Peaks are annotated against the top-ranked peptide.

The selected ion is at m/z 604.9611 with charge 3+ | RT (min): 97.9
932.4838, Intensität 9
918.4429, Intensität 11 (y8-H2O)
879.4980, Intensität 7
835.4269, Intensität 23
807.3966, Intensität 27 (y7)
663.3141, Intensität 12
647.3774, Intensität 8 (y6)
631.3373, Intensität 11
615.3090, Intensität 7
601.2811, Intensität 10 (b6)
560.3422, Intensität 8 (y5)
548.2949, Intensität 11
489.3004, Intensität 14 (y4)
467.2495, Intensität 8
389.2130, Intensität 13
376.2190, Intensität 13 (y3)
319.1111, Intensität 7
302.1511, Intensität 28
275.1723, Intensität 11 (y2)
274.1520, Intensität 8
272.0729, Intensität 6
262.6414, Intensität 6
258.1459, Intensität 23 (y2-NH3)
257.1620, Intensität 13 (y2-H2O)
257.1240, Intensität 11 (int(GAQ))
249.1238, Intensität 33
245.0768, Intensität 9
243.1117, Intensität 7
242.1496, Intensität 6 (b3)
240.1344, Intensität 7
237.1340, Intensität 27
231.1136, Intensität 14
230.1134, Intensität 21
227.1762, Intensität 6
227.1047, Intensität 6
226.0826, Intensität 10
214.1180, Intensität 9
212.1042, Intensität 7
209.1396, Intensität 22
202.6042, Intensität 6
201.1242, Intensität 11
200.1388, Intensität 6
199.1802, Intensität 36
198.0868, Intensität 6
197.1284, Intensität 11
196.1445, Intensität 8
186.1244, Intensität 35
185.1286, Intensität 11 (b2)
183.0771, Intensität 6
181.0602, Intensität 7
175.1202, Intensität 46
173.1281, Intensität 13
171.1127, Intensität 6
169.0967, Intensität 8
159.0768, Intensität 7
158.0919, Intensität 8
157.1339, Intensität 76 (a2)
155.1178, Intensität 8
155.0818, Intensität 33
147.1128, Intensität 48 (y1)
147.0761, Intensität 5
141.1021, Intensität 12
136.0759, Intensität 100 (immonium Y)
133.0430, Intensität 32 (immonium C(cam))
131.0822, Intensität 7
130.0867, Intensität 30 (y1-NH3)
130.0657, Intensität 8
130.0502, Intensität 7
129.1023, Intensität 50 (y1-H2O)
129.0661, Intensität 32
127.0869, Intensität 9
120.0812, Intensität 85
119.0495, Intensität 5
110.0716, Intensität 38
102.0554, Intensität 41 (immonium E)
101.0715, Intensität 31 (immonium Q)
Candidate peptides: {"AIGAQC(+57.02)YLEC(+57.02)SALTQK": 0.99}
Modifications: carbamidomethylation on C6 and carbamidomethylation on C10
Chemical formula: C76H125N21O26S2
Calculated mass: 1811.8546 Da
Intensity explained: 42%
Cleavages seen: 10 of 15
Protein's organism: Homo sapiens
Precursor neutral mass: 1811.861 Da

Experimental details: The sample comes from Homo sapiens. The sample: strain: HUVEC (primary human umbilical vein endothelial cells); material: endothelial cells; treatment: interleukin 1-beta; extract: cytoplasmic fraction; method: Q Exactive, data-dependent acquisition, label-free. For digestion, trypsin was used. Fragmentation mode: HCD.